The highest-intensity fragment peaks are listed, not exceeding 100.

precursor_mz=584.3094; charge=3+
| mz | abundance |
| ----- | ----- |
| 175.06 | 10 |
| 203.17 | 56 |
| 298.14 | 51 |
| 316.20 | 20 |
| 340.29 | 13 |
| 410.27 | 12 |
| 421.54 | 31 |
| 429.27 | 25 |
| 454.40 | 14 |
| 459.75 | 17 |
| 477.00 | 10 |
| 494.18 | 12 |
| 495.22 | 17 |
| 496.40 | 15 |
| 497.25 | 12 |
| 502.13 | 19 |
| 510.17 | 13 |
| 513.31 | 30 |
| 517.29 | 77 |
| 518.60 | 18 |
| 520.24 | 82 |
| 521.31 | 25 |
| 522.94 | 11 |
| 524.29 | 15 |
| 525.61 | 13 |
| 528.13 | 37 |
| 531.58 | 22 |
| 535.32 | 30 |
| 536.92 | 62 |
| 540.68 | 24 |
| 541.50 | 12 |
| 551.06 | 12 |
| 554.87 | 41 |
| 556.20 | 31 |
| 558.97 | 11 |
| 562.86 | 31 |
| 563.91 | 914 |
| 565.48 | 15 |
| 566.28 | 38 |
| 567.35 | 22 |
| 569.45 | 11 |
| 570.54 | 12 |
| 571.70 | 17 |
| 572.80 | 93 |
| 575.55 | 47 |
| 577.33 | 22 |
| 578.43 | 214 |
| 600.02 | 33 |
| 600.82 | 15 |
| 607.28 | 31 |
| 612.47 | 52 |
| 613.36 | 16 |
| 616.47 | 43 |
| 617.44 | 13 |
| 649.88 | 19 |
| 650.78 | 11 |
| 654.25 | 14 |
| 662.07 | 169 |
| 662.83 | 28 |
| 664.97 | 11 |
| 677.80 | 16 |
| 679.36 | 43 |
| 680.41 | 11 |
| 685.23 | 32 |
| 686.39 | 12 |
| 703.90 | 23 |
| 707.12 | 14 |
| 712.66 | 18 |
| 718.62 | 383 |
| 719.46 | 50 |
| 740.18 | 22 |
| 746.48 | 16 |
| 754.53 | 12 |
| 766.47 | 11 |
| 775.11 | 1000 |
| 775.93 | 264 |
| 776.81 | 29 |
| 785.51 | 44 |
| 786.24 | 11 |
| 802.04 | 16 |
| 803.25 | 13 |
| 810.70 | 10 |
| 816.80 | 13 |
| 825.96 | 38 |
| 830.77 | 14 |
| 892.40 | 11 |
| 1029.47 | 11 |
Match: TTILVDSEKEDPIKY - high, 99%
Calculated mass: 1749.9036 Da | Error: +1.6 ppm | Bonds covered: 7 of 14 | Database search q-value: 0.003 | Taxon: Homo sapiens | Residues whose order the peaks leave open: S7-D11, P12-K14
Annotation:
b2	203.17
b3	316.20
b4	429.27
y4	520.24
y4 iso1	521.31
y9²⁺	554.87
precursor-H2O³⁺	578.43
y10²⁺	612.47
b11²⁺	616.47
y11²⁺	662.07
y12²⁺	718.62
y13²⁺	775.11
b14²⁺	785.51

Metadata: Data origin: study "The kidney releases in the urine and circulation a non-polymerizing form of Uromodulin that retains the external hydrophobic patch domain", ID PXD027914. Biological source: Homo sapiens. Recorded for this sample: method: Orbitrap Fusion Lumos, chymotrypsin digest, CID. Enzymatic digestion was performed using chymotrypsin. Fragmentation type: CID. Fragment tolerance: 0.5 m/z.